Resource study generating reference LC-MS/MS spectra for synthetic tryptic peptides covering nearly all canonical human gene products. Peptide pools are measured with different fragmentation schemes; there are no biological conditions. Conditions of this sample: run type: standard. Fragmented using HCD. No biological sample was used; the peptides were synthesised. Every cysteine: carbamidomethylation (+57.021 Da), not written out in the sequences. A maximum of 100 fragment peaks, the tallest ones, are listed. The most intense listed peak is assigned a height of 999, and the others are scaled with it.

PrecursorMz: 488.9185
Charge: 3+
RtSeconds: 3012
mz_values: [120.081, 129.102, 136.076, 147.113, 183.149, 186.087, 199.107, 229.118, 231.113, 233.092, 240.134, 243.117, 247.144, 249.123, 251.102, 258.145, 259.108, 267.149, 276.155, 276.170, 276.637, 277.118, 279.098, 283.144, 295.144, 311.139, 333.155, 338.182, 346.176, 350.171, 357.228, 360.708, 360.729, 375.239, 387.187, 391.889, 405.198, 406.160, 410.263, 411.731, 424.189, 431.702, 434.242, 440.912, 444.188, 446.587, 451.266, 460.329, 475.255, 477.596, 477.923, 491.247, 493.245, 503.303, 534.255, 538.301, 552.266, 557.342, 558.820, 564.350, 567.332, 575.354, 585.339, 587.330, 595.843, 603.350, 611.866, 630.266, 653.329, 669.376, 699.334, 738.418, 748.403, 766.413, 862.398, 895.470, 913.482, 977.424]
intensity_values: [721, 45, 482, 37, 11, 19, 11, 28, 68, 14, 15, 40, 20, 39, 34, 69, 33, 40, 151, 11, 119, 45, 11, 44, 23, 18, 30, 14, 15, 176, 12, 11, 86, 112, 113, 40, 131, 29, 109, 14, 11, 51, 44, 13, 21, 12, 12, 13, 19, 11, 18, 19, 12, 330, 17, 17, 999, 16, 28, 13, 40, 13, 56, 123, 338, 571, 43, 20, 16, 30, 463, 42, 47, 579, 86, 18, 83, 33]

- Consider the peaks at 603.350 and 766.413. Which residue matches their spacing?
  The difference is 163.063, which corresponds to tyrosine (Y), residue mass 163.063.

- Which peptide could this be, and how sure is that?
  KFVLDYFFEEK
Confidence in the match: 99%
Alternative assignments: none found

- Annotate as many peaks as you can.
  [(120.081, "Imm-F"), (129.102, "y1-H2O+"), (136.076, "Imm-Y"), (147.113, "y1+"), (229.118, "int. LD"), (247.144, "int. FV"), (249.123, "int. FE-CO"), (251.102, "int. DY-CO"), (258.145, "y2-H2O+"), (259.108, "int. FE-H2O"), (267.149, "int. FF-CO"), (276.155, "y2+"), (276.170, "b2+"), (276.637, "y4++"), (277.118, "int. FE"), (279.098, "int. DY"), (283.144, "int. YF-CO"), (295.144, "int. FF"), (311.139, "int. YF"), (350.171, "y5++"), (357.228, "b3-H2O+"), (375.239, "b3+"), (387.187, "y3-H2O+"), (405.198, "y3+"), (406.160, "int. FEE"), (424.189, "int. FFE"), (431.702, "y6++"), (475.255, "int. FVLD"), (491.247, "int. VLDY"), (534.255, "y4-H2O+"), (552.266, "y4+"), (575.354, "a5+"), (585.339, "b5-H2O+"), (603.350, "b5+"), (699.334, "y5+"), (738.418, "a6+"), (748.403, "b6-H2O+"), (766.413, "b6+"), (862.398, "y6+"), (895.470, "b7-H2O+"), (913.482, "b7+"), (977.424, "y7+")]

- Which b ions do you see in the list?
  b2, b3, b5, b6 and b7.

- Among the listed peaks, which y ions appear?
  y1, y2, y3, y4, y5, y6 and y7.

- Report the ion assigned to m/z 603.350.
  The peak at m/z 603.350 is assigned to b5+, which represents the first 5 residues (KFVLD), charge 1+.